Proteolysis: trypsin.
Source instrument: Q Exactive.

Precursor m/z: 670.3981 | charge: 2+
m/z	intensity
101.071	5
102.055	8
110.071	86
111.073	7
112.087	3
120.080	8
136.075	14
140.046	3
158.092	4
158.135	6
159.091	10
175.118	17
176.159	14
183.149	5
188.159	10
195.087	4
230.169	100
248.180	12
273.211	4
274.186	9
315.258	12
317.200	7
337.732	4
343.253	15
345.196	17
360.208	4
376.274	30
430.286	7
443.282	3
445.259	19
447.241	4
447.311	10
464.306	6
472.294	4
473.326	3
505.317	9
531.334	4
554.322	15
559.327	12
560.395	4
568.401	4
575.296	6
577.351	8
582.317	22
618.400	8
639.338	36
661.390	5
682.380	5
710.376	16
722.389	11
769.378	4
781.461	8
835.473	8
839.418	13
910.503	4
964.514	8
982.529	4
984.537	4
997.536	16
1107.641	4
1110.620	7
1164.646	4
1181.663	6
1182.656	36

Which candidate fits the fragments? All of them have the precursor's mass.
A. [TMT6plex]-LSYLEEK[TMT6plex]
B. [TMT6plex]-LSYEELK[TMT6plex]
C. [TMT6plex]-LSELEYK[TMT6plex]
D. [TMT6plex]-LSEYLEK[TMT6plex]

D, [TMT6plex]-LSEYLEK[TMT6plex]. Matching b and y ions: 8 for A, 8 for B, 8 for C and 12 for D.

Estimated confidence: very high
Annotated peaks: 102.06 imm(E), 136.08 imm(Y), 230.17 tag ion, 315.26 a1, 343.25 b1, 376.27 y1, 430.29 b2, 447.24 y5-NH3++, 505.32 y2, 531.33 a3, 559.33 b3, 618.40 y3, 661.39 precursor-H2O++, 722.39 b4, 781.46 y4, 835.47 b5, 910.50 y5, 964.51 b6, 997.54 y6